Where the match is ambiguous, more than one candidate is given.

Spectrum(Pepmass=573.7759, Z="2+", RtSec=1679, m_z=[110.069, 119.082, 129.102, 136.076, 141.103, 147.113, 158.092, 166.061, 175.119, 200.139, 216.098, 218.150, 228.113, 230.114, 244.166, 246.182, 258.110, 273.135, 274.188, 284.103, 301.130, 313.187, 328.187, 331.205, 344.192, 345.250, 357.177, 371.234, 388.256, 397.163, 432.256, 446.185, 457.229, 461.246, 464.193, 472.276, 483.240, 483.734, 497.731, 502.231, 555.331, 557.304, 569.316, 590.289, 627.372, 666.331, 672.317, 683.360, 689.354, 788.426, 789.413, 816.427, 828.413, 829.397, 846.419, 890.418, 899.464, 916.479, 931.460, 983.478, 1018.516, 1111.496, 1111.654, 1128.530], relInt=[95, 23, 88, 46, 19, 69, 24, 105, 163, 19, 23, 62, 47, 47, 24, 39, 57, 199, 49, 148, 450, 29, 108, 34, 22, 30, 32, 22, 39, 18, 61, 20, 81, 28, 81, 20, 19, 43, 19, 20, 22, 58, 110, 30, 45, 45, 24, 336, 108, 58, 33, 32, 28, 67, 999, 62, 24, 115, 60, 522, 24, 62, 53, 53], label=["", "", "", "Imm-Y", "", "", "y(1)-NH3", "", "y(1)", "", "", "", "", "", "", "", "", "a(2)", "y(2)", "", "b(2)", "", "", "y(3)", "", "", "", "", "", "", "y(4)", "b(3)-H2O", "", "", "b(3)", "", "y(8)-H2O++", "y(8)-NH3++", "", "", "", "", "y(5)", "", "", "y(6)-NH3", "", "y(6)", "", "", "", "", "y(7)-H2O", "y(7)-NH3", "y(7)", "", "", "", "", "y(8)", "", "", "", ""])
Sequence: YHYNHTGVR - 0.99
Calculated mass: 1145.5366 Da
Mass error: +0.5 ppm
Intensity explained: 60%
Protein: 15-hydroxyprostaglandin dehydrogenase (g.22184, A0A1B6EI92)
Observed mass: 1145.537 Da
Stretches of unproven order: none

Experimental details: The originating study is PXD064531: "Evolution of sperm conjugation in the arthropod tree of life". The sample: organism: Cuerna striata; material: spermatostyles (pooled from several males); extract: SDS-PAGE gel slice, in-gel tryptic digest; fraction: gel slice 4. Enzyme used for proteolysis: trypsin. Acquisition was done on Orbitrap Fusion Lumos.